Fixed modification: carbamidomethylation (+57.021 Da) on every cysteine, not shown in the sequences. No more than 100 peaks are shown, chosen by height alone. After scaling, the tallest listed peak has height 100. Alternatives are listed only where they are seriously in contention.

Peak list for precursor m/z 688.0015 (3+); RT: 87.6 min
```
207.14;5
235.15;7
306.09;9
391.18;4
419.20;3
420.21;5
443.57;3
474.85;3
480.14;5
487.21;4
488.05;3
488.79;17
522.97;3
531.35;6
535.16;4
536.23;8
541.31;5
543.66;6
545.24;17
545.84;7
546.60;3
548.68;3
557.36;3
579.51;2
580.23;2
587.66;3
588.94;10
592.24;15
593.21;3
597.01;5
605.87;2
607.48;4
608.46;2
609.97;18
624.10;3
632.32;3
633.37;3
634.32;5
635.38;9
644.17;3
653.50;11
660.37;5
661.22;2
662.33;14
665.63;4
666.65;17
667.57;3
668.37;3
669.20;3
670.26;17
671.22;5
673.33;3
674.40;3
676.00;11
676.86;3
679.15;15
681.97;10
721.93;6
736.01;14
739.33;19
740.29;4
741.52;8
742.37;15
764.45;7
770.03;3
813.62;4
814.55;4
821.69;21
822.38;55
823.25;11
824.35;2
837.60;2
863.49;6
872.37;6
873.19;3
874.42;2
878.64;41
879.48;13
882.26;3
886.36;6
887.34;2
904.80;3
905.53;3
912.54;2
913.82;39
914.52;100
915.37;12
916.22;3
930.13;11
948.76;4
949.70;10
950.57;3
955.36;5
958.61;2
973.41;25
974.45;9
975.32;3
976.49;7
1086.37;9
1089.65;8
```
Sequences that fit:
* LHNIEQQLLSM(ox)FGDTDGK (confidence 0.99)
Modified residues: oxidation on M11
Calculated mass: 2060.9837 Da
Intensity explained: 33%
Bond coverage: 8 of 17
Precursor neutral mass: 2060.983 Da
Peak assignments:
y4 420.21
b8++ 488.79
b9++ 545.24
b10++ 588.94
y6 592.24
y6 isotope 593.21
b11-H2O++ 653.50
b11++ 662.33
prec-H2O+++ 681.97
b12++ 736.01
y7 739.33
y7 isotope 740.29
b14++ 822.38
b7 863.49
y8 886.36
y8 isotope 887.34
b16++ 930.13
b17-H2O++ 949.70
y9 973.41
y9 isotope 974.45
b8 976.49
y10 1086.37
b9 1089.65

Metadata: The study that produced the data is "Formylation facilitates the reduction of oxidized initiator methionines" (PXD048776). The biological material was derived from Escherichia coli. Experimental condition: method: C18 nanoLC, Orbitrap Fusion Lumos, positive mode, DDA CID. The peptides result from digestion with trypsin. Fragmentation was done with CID. MS2 resolution: low (0.5 m/z tolerance).